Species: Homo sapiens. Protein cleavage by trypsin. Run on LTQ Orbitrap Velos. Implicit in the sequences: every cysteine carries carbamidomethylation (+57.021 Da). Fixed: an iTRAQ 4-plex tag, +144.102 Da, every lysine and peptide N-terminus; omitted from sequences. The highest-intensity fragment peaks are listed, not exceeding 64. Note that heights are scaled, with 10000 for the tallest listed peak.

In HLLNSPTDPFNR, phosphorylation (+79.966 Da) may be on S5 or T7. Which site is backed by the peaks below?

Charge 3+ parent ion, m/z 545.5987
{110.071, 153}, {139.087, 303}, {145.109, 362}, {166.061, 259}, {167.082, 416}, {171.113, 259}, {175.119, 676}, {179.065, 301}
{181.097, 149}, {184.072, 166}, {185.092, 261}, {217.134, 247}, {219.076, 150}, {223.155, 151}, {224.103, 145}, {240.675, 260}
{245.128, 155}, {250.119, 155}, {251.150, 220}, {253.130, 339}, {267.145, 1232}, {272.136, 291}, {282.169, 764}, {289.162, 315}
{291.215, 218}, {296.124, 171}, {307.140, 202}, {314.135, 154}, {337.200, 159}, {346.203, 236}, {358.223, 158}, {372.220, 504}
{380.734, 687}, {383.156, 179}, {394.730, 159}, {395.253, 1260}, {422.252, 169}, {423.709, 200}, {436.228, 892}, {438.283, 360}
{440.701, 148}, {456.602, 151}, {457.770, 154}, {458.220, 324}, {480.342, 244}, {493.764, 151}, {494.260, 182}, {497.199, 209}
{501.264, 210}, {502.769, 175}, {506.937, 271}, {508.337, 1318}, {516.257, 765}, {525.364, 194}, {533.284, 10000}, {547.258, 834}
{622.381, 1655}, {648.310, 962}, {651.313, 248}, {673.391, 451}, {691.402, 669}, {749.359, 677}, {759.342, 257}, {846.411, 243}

y7 2+ at 423.709, y6 at 749.359 and y7 at 846.411 can be explained by S5 but not by T7. S5 carries the modification: HLLNS(+79.97)PTDPFNR.

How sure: confident
Matched peaks: [(110.071, "imm H"), (145.109, "cleaved tag"), (175.119, "y1"), (217.134, "int(PF-CO)"), (245.128, "int(PF)"), (267.145, "y4 2+"), (272.136, "y2-NH3"), (282.169, "b1"), (289.162, "y2"), (296.124, "int(PTD-H2O)"), (314.135, "int(PTD)"), (346.203, "b5-H3PO4 2+"), (394.730, "b6-H3PO4 2+"), (395.253, "b2"), (423.709, "y7 2+"), (436.228, "y3"), (458.220, "y8-H3PO4 2+"), (480.342, "a3"), (502.769, "b8-H3PO4 2+"), (508.337, "b3"), (516.257, "y4-NH3"), (533.284, "y4"), (622.381, "b4"), (648.310, "y5"), (691.402, "b5-H3PO4"), (749.359, "y6"), (846.411, "y7")]